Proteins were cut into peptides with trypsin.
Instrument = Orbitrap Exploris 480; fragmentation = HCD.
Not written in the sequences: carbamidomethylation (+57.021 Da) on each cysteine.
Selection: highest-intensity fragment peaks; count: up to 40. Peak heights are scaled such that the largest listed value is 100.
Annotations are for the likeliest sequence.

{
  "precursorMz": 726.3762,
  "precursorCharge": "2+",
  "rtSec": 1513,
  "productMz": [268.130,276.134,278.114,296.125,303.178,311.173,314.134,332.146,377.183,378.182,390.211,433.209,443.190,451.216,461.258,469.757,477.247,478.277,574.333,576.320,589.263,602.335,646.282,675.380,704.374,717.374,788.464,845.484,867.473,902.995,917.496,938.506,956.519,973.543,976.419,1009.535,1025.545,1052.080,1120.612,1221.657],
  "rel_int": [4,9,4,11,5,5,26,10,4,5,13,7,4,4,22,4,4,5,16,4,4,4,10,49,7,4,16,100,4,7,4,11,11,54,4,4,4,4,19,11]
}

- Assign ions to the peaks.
  303.178 y3 +GAR
390.211 y4 +S
574.333 y6 +IA
675.380 y7 +T
788.464 y8 +L
845.484 y9 +G
973.543 y10 +Q
1120.612 y11 +F
1221.657 y12 +T
332.146 b3 +ETT
956.519 y10-NH3
314.134 b3-H2O
589.263 b5-H2O
646.282 b6-H2O
717.374 p-H2O++
276.134 internal FQ
377.183 internal TFQ

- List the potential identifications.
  {"ETTFQGLTIASGAR": 0.99}

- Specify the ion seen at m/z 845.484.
  You are looking at y9 at m/z 845.484, which corresponds to the last 9 residues (GLTIASGAR), charge 1+.